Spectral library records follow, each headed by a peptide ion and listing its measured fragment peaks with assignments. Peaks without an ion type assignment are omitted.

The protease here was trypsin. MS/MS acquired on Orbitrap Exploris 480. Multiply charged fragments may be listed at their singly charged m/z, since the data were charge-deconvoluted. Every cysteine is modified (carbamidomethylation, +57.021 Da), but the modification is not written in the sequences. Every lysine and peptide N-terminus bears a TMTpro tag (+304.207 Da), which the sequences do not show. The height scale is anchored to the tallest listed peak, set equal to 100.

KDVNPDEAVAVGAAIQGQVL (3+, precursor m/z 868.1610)
[1477.8094, 100] [b8+]  [1647.9125, 70] [b10+]  [1576.8763, 59] [b9+]  [1406.7729, 30] [b7+]  [1746.9821, 20] [b11+]  [1065.6521, 19] [b4+]  [1804.0048, 16] [b12+]  [1277.7307, 16] [b6+]
[1875.0405, 15] [b13+]  [186.0866, 9] [int. QG]  [314.1447, 6] [int. QGQ]  [1548.8822, 6] [a9+]  [228.1337, 4] [int. QV]  [413.2126, 3] [int. QGQV]  [299.1703, 3] [int. IQG]  [426.7714, 2] [b2++]
[200.1023, 2] [int. GAA]
P(correct): 0.99